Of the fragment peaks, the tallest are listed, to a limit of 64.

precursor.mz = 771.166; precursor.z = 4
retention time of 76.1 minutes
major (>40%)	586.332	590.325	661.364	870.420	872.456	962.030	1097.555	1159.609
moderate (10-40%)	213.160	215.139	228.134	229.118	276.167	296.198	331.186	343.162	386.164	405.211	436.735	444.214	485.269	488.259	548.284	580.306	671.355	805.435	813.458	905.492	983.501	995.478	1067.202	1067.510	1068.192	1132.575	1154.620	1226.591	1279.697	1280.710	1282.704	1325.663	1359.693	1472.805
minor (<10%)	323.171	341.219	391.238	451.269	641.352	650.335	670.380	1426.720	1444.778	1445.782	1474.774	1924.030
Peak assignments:
228.134: internal LN
276.167: y2
323.171: b5^2+
331.186: y6^2+
341.219: internal LNL
386.164: internal PSSN
405.211: y3
436.735: b7^2+
451.269: internal LHSL
485.269: b8^2+
488.259: y9^2+
548.284: b4
580.306: y11^2+
590.325: y5
661.364: y6
671.355: b11-H2O^2+
805.435: b13^2+
872.456: b7
905.492: b15^2+
962.030: b16^2+
1132.575: b9
1154.620: b20^2+
1159.609: y11
1359.693: b11
1445.782: b26-NH3^2+
1472.805: b12
Leading candidate: DYRIPLNPYLNLHSLLPSSNLAGKETR (confident)
PTMs: none
Formula: C138H221N39O41
Share of listed intensity explained: 52%
Cleavages seen: 16 of 26
Probably mixed in: LTVENIGYQMLMK, charge 2, m/z 770.40; its peaks: b2 215.139, y3 391.238, y5 650.335, b6 670.380, y7 870.420, y8 983.501, y9 1097.555, y10 1226.591, y11 1325.663

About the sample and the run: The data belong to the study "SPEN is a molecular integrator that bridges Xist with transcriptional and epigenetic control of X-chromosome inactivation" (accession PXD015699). Taxonomy: Mus musculus. Recorded for this sample: material: nuclear extract; extract: GFP-trap immunoprecipitate. Protease: trypsin. How were the spectra acquired? On Q Exactive HF-X, using HCD.